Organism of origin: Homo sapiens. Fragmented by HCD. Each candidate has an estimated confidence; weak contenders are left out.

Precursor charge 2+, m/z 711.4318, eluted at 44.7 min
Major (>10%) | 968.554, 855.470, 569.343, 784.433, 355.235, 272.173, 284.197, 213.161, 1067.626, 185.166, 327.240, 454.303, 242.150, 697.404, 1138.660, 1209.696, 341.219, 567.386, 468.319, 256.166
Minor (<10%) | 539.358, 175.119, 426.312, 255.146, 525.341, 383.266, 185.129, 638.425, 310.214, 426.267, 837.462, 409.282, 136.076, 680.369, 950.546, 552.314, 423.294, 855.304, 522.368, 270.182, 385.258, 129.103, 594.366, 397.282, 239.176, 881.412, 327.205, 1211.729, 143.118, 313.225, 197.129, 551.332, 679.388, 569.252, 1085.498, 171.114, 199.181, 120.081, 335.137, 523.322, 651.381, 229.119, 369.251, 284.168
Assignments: 175.119 y_1 | 272.173 y_2 | 385.258 y_3 | 569.343 y_5 | 697.404 y_6 | 784.433 y_7 | 855.470 y_8 | 968.554 y_9 | 1067.626 y_10 | 1138.660 y_11 | 1209.696 y_12 | 213.161 b_2 | 284.197 b_3 | 355.235 b_4 | 454.303 b_5 | 567.386 b_6 | 638.425 b_7 | 255.146 y_2-NH3 | 551.332 y_5-H2O | 552.314 y_5-NH3 | 679.388 y_6-H2O | 680.369 y_6-NH3 | 837.462 y_8-H2O | 950.546 y_9-H2O | 185.166 a_2 | 327.240 a_4 | 143.118 internal-AV-CO | 171.114 internal-AV | 185.129 internal-LA | 242.150 internal-AAV | 256.166 internal-LAA
Top hit: VLAAVLASQPSIPR
Confidence: 99%
Alternatives: nothing close
PTMs: none; Elemental formula: C64H112N18O18; Monoisotopic mass: 1420.8402 Da; Bond coverage: 11 of 13; Protein's organism: Homo sapiens; Precursor neutral mass: 1420.849 Da; Residues the ladder does not order: V1-L2, P10-S11